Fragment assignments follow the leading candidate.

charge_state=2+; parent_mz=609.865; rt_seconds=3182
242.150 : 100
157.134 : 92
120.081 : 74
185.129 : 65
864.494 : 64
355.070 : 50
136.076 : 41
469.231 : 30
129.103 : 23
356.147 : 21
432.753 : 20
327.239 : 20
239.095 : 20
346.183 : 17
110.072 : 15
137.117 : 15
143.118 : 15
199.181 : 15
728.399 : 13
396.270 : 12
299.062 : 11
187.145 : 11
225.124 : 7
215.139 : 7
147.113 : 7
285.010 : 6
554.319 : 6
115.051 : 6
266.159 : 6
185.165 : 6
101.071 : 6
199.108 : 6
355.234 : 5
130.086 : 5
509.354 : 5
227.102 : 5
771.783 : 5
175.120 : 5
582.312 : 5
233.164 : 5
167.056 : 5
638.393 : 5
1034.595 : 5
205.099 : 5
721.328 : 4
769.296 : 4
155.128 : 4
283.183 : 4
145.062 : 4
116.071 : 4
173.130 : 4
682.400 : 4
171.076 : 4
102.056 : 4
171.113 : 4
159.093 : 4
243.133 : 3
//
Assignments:
155.13,y1 +K[Label:13C(6)15N(2)]
283.18,y2 +Q
396.27,y3 +I
509.35,y4 +L
638.39,y5 +E
864.49,y7 +PE
432.75,y7^2+
1034.60,y9 +GL
185.13,b2 +AI
242.15,b3 +G
355.23,b4 +L
137.12,y1-18
266.16,y2-17
157.13,a2
327.24,a4
143.12,internal IG-28
171.11,internal IG
199.11,internal PE-28
215.14,internal EL-28
225.12,internal EL-18
227.10,internal PE
243.13,internal EL
356.15,internal PEE
469.23,internal LPEE
582.31,internal PEELI
101.07,Q immonium
102.06,E immonium
First choice: AIGLPEELIQK[Label:13C(6)15N(2)], confident, 99%
Elemental formula: C49[13C]6H95N11[15N]2O17
Monoisotopic mass: 1217.7111 Da
Explained intensity: 58%
Bond coverage: 8 of 10
Observed mass: 1217.715 Da

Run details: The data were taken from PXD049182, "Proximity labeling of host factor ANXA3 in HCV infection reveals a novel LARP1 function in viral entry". Sample details: organism: Homo sapiens; hepatitis C virus; strain: Huh7.5; material: cell lysate streptavidin pull-down; extract: biotinylated proteins, streptavidin enrichment, in-gel trypsin digest. Protease for the digest: trypsin. Which instrument and fragmentation? Q Exactive and HCD.